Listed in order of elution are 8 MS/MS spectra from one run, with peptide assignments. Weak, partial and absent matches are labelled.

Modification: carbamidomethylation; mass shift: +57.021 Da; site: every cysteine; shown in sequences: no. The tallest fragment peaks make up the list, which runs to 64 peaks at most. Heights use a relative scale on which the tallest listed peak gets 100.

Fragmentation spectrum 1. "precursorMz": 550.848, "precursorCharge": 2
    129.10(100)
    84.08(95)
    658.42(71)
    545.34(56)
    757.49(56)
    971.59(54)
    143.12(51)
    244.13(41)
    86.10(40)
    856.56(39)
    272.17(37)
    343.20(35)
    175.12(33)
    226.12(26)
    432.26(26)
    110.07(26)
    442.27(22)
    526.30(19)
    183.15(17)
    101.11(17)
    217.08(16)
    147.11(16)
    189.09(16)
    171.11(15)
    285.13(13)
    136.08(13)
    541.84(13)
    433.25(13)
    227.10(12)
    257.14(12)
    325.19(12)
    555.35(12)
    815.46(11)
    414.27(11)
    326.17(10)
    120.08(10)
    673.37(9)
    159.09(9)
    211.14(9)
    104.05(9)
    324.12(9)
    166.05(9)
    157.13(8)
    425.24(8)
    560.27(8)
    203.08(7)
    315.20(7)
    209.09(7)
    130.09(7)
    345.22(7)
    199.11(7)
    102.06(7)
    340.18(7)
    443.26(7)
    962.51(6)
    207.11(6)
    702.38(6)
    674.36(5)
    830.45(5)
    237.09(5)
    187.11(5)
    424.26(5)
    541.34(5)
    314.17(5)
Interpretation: not identified

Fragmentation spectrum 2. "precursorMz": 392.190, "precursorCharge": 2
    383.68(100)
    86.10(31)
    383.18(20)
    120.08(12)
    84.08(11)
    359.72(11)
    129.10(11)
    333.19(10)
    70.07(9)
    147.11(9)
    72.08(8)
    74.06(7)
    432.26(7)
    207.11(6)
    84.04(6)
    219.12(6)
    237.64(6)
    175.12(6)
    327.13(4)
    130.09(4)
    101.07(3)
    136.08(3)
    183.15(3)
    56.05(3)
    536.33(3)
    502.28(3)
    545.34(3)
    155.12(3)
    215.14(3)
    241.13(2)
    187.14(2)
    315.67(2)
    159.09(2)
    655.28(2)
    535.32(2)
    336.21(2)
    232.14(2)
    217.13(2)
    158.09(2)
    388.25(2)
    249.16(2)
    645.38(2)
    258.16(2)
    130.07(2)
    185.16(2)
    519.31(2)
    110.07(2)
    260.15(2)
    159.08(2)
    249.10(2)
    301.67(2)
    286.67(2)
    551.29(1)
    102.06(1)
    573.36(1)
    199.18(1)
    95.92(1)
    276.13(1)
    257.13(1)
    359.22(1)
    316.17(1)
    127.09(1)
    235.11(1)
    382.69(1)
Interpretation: none found

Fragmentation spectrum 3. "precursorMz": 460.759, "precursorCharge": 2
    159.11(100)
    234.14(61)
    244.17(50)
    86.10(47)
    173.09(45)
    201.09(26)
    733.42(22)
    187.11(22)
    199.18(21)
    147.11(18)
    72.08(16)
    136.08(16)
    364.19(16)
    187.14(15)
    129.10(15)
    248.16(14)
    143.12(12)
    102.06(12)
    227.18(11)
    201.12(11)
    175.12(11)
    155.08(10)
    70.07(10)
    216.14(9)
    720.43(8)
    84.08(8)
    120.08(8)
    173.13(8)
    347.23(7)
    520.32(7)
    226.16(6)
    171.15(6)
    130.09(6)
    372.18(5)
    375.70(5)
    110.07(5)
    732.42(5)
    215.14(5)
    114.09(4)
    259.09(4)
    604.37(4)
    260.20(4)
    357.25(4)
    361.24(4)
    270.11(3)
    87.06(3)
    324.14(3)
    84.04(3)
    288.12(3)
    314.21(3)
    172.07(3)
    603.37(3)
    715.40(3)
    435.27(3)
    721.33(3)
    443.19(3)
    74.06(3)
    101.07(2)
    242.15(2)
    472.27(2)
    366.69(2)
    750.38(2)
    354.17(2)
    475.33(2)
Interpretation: AESIYIPK
Estimated confidence: very likely, 90%
Alternative assignments: nothing close
Identified fragments:
    159.11(100) = ?
    234.14(61) = ?
    244.17(50) = y_2
    86.10(47) = immonium L/I
    173.09(45) = a_2
    201.09(26) = b_2
    733.42(22) = ?
    187.11(22) = ?
    199.18(21) = ?
    147.11(18) = y_1
    72.08(16) = ?
    136.08(16) = immonium Y
    364.19(16) = int(SIY)
    187.14(15) = ?
    129.10(15) = y_1-H2O
    248.16(14) = ?
    143.12(12) = ?
    102.06(12) = immonium E
    227.18(11) = ?
    201.12(11) = ?
    175.12(11) = ?
    155.08(10) = ?
    70.07(10) = immonium P
    216.14(9) = ?
    720.43(8) = y_6
    84.08(8) = immonium K-NH3
    120.08(8) = ?
    173.13(8) = ?
    347.23(7) = ?
    520.32(7) = y_4
    226.16(6) = y_2-H2O
    171.15(6) = ?
    130.09(6) = y_1-NH3
    372.18(5) = ?
    375.70(5) = ?
    110.07(5) = ?
    732.42(5) = ?
    215.14(5) = ?
    114.09(4) = ?
    259.09(4) = ?
    604.37(4) = ?
    260.20(4) = ?
    357.25(4) = y_3
    361.24(4) = ?
    270.11(3) = b_3-H2O
    87.06(3) = ?
    324.14(3) = ?
    84.04(3) = immonium E-H2O
    288.12(3) = b_3
    314.21(3) = ?
    172.07(3) = ?
    603.37(3) = ?
    715.40(3) = ?
    435.27(3) = ?
    721.33(3) = ?
    443.19(3) = ?
    74.06(3) = ?
    101.07(2) = ?
    242.15(2) = ?
    472.27(2) = ?
    366.69(2) = ?
    750.38(2) = ?
    354.17(2) = ?
    475.33(2) = ?

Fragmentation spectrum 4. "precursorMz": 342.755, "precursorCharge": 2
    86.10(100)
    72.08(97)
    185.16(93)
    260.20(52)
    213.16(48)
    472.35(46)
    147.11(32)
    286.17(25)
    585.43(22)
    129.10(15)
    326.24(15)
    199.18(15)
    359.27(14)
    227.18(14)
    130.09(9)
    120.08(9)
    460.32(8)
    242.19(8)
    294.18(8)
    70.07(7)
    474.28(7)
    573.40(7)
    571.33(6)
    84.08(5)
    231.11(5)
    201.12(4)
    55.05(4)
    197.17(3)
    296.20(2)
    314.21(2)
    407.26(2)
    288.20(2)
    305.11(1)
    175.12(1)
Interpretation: no peptide assigned

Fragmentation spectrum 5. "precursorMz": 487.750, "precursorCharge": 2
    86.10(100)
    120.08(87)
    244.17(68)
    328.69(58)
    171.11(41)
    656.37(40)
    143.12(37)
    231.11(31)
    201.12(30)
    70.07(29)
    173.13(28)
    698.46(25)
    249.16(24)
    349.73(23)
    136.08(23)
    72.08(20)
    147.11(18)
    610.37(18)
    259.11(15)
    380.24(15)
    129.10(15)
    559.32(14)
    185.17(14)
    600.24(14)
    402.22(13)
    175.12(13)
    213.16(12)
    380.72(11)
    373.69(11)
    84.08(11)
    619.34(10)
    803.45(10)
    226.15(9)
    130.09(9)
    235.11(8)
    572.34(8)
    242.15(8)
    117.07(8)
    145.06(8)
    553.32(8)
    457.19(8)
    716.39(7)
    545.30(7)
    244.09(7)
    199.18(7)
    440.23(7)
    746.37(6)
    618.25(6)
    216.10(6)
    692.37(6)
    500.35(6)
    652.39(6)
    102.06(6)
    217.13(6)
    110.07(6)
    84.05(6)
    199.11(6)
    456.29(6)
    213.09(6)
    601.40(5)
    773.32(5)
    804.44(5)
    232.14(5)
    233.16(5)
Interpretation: [Acetyl]-M[Oxidation]VNNTIPK
Estimated confidence: toss-up, 50%
Alternative assignments: nothing close
Identified fragments:
    86.10(100) = immonium L/I
    120.08(87) = ?
    244.17(68) = y_2
    328.69(58) = ?
    171.11(41) = ?
    656.37(40) = ?
    143.12(37) = ?
    231.11(31) = ?
    201.12(30) = ?
    70.07(29) = immonium P
    173.13(28) = ?
    698.46(25) = ?
    249.16(24) = ?
    349.73(23) = ?
    136.08(23) = ?
    72.08(20) = immonium V
    147.11(18) = y_1
    610.37(18) = ?
    259.11(15) = ?
    380.24(15) = ?
    129.10(15) = y_1-H2O
    559.32(14) = ?
    185.17(14) = ?
    600.24(14) = b_5-H2O
    402.22(13) = ?
    175.12(13) = ?
    213.16(12) = ?
    380.72(11) = ?
    373.69(11) = ?
    84.08(11) = immonium K-NH3
    619.34(10) = ?
    803.45(10) = ?
    226.15(9) = y_2-H2O
    130.09(9) = y_1-NH3
    235.11(8) = ?
    572.34(8) = y_5
    242.15(8) = ?
    117.07(8) = ?
    145.06(8) = ?
    553.32(8) = ?
    457.19(8) = ?
    716.39(7) = ?
    545.30(7) = ?
    244.09(7) = ?
    199.18(7) = ?
    440.23(7) = ?
    746.37(6) = ?
    618.25(6) = b_5
    216.10(6) = ?
    692.37(6) = ?
    500.35(6) = ?
    652.39(6) = ?
    102.06(6) = ?
    217.13(6) = ?
    110.07(6) = ?
    84.05(6) = ?
    199.11(6) = ?
    456.29(6) = ?
    213.09(6) = ?
    601.40(5) = ?
    773.32(5) = ?
    804.44(5) = ?
    232.14(5) = ?
    233.16(5) = ?

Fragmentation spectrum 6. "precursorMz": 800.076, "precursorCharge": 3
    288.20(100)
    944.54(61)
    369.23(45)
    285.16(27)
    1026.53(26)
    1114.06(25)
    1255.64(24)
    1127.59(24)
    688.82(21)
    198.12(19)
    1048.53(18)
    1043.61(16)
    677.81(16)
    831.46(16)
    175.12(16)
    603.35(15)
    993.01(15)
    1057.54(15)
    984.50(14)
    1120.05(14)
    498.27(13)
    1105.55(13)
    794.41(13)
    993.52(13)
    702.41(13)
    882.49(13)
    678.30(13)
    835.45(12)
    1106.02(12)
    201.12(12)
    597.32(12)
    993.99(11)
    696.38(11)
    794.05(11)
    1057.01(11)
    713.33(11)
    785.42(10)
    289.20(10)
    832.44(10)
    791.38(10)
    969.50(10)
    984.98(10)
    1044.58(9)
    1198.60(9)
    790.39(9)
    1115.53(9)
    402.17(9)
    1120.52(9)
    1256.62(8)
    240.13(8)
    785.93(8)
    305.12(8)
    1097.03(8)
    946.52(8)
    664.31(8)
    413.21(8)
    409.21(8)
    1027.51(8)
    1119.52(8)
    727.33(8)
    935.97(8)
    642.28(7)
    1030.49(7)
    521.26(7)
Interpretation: no confident match

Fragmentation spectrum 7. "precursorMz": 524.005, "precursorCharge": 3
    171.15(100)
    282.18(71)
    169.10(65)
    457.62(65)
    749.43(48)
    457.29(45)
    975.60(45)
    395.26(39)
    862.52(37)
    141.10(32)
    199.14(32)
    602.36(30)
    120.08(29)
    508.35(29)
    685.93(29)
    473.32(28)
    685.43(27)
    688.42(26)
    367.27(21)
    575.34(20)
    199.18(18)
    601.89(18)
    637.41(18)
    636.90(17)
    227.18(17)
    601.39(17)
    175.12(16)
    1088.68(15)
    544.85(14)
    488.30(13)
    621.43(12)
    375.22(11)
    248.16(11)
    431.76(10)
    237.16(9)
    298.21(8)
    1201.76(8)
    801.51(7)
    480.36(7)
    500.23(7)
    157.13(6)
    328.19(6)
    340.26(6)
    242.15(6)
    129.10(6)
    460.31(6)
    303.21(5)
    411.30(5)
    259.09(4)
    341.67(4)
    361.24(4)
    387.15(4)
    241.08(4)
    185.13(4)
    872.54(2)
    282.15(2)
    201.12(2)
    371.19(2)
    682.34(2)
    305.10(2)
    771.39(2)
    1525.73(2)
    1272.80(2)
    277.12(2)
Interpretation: unidentified
Some peaks fit a peptide that may have been co-isolated: IQEELSAIIDVITK, charge 3, m/z 524.64; its peaks: b_2 242.15, y_2 248.16, y_3 361.24, b_3 371.19, y_4 460.31, b_4 500.23, y_5 575.34, y_6 688.42, b_7 771.39, y_7 801.51, y_8 872.54

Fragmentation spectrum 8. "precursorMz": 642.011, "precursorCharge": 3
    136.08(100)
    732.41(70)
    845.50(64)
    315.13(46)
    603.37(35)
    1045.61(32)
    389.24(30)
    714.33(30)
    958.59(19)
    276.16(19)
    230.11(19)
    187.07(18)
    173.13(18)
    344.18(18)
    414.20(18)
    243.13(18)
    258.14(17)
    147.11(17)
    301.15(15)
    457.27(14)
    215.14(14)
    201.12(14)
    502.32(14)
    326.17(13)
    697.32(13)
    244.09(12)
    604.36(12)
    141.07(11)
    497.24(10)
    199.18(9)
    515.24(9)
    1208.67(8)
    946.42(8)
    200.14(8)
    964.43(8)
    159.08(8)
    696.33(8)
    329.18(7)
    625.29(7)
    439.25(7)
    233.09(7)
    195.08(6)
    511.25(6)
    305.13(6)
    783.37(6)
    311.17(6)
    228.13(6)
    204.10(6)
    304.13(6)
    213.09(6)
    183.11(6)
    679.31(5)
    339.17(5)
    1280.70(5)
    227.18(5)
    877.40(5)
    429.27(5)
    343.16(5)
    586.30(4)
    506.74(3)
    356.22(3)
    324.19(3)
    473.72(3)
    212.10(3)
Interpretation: no peptide assigned

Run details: Derived from Psylliodes chrysocephalus. Conditions of this sample: material: whole body, adult females (pool of 4). Enzymatic digestion was performed using trypsin. Fragmentation: HCD; instrument: Q Exactive.